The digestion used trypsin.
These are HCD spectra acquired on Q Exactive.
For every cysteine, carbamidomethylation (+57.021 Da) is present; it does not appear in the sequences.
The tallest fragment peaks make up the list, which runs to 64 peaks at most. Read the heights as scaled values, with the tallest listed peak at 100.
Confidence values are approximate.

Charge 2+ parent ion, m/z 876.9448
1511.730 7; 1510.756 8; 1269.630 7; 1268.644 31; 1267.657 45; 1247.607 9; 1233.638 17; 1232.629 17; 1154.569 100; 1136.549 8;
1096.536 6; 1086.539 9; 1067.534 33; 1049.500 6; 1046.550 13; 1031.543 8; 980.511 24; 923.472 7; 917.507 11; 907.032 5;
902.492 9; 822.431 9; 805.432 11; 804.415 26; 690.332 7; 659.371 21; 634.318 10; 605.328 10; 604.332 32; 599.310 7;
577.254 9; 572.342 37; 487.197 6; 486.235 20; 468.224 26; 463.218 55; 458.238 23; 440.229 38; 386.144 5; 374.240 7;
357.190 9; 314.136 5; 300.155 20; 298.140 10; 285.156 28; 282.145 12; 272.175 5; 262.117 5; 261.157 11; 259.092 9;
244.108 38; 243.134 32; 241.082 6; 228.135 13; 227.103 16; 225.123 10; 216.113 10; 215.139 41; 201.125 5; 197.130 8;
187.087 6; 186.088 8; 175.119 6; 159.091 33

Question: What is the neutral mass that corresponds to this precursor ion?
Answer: Result 1751.875 Da; calc: (m/z − 1.00728) × 2.

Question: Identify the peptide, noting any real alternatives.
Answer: EIGWISSGTYSPTLNK
Confidence: 0.99

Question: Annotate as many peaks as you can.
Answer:
imm W 159.091
int(IS) 201.125
a2 215.139
int(GW-CO) 216.113
b2-H2O 225.123
int(LN) 228.135
b2 243.134
int(GW) 244.108
y2 261.157
b3-H2O 282.145
b3 300.155
int(IGW) 357.190
y3 374.240
a4 458.238
b4-H2O 468.224
b4 486.235
y5 572.342
b5 599.310
y12++ 634.318
y6 659.371
y7-H2O 804.415
y7 822.431
y8 923.472
y9 980.511
y10 1067.534
y11-H2O 1136.549
y11 1154.569
y12 1267.657
y14 1510.756

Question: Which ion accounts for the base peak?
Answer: m/z 1154.569 represents y11, namely the last 11 residues (SSGTYSPTLNK), charge 1+.

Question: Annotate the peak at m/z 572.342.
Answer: Peak at m/z 572.342, assigned y5: the last 5 residues (PTLNK), charge 1+.

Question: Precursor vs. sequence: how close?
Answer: Calculated m/z: 876.9438; error: +1.2 ppm.